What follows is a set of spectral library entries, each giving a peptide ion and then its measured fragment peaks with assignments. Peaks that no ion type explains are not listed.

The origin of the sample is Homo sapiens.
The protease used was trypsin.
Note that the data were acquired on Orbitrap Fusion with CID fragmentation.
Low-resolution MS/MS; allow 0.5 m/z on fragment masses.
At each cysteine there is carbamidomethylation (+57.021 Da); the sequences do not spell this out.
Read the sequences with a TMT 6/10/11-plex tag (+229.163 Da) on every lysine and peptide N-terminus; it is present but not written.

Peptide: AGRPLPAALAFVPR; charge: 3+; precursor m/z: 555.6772
255.15	17	y2-NH3
471.59	13	y9^2+
482.57	29	b8^2+
497.26	12	b3-NH3
518.11	26	y4
528.27	13	y10^2+
538.52	63	b9^2+
574.64	77	b10^2+
589.19	13	y5
648.17	100	b11^2+
683.10	13	y13^2+
697.34	15	b12^2+
702.42	14	y6
941.65	19	y9
942.55	12	y9 13C
Est. probability: 0.99